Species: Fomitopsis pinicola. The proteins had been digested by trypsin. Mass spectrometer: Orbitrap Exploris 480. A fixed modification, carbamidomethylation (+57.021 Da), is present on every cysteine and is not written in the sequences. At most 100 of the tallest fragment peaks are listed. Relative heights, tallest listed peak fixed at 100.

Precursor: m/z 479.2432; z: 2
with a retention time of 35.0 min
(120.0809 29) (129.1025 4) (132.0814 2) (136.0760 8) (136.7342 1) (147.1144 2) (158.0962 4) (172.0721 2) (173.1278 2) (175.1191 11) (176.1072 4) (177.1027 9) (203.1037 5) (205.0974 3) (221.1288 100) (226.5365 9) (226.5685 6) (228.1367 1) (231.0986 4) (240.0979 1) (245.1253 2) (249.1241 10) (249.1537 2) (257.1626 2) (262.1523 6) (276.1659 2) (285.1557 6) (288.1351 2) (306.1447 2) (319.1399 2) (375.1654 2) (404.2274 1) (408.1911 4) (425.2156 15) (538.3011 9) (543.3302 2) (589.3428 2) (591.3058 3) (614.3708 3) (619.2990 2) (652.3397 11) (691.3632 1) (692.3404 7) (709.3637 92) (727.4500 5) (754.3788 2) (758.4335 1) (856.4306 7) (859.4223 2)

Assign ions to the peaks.
175.1191: y1+ +R, 262.1523: y2+ +S, 425.2156: y3+ +Y, 538.3011: y4+ +I, 652.3397: y5+ +N, 709.3637: y6+ +G, 856.4306: y7+ +F, 249.1241: b2+ +TF, 306.1447: b3+ +G, 245.1253: y2-NH3+, 408.1911: y3-NH3+, 692.3404: y6-NH3+, 288.1351: b3-H2O+, 221.1288: a2+, 172.0721: int. GN, 177.1027: int. FG-CO, 205.0974: int. FG, 228.1367: int. NI, 285.1557: int. GNI, 319.1399: int. FGN, 120.0809: imm F, 136.0760: imm Y

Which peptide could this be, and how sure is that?
TFGNIYSR (99%)

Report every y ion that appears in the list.
y1, y2, y3, y4, y5, y6 and y7.

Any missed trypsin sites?
Zero.

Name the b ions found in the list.
b2 and b3.